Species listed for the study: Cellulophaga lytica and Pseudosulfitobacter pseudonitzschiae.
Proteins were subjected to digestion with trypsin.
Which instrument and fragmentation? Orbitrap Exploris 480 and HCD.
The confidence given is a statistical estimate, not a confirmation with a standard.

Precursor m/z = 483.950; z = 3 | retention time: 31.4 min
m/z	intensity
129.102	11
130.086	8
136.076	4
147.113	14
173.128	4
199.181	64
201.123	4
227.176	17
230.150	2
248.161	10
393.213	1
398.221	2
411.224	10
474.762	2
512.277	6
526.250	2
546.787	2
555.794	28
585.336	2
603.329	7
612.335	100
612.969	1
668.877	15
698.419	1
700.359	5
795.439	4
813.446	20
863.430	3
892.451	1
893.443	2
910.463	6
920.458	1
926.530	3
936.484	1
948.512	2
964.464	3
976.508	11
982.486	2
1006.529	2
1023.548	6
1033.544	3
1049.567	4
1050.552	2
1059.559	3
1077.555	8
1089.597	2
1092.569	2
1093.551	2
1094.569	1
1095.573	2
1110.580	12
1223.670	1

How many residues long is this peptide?
Number of residues: 12.

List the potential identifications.
LILSIDRLDYTK
Match probability: 0.99

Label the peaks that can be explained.
129.102 y1-H2O | 130.086 y1-NH3 | 136.076 Imm-Y | 147.113 y1 | 173.128 internal LS-CO | 199.181 a2 | 201.123 internal LS | 227.176 b2 | 230.150 y2-H2O | 248.161 y2 | 393.213 y3-H2O | 398.221 y6++ | 411.224 y3 | 512.277 y8++ | 526.250 y4 | 546.787 y9-H2O++ | 555.794 y9++ | 603.329 y10-H2O++ | 612.335 y10++ | 668.877 y11++ | 795.439 y6 | 892.451 y7-H2O | 893.443 y7-NH3 | 910.463 y7 | 1006.529 y8-NH3 | 1023.548 y8 | 1092.569 y9-H2O | 1093.551 y9-NH3 | 1110.580 y9 | 1223.670 y10

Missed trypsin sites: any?
Cleavage did not occur after R7; the total is 1.